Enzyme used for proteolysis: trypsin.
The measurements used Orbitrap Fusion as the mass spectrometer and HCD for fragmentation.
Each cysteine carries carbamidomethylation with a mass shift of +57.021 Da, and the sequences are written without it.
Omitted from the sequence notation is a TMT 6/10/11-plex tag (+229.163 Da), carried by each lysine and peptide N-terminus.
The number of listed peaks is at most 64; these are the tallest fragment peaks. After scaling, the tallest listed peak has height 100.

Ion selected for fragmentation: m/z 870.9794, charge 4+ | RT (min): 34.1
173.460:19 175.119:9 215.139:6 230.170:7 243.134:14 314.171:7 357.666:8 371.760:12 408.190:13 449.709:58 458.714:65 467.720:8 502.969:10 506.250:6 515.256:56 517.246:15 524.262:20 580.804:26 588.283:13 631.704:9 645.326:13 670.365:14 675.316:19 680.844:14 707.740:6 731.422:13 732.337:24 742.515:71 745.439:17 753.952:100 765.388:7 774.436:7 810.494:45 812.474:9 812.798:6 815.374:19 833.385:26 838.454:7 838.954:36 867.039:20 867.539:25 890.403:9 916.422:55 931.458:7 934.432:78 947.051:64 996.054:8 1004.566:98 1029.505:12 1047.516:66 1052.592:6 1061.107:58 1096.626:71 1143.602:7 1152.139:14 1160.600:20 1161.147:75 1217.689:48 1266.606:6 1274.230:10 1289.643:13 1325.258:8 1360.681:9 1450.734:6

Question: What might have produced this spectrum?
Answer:
  DGN[+0.9840]ASGTTLLEALDCILPPTRPTDKPLR	95%

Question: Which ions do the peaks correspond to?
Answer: 175.119 y1, 742.515 y4, 371.760 y4++, 753.952 y11++, 502.969 y11+++, 810.494 y12++, 867.039 y13++, 947.051 y14++, 631.704 y14+++, 1004.566 y15++, 1061.107 y16++, 707.740 y16+++, 1096.626 y17++, 731.422 y17+++, 1161.147 y18++, 774.436 y18+++, 1217.689 y19++, 1274.230 y20++, 517.246 b3, 588.283 b4, 675.316 b5, 732.337 b6, 833.385 b7, 934.432 b8, 1047.516 b9, 1160.600 b10, 1289.643 b11, 1360.681 b12, 745.439 y11-NH3++, 996.054 y15-NH3++, 1052.592 y16-NH3++, 1152.139 y18-H2O++, 815.374 b7-H2O, 916.422 b8-H2O, 1029.505 b9-H2O, 215.139 int. TL, 243.134 int. LE, 314.171 int. LEA, 230.170 whole tag, 867.539 y13++ isotope

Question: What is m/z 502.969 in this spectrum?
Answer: Ion: y11+++. m/z: 502.969. Corresponds to the last 11 residues (PPTRPTDKPLR), charge 3+.

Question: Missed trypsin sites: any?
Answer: Missed sites: 0.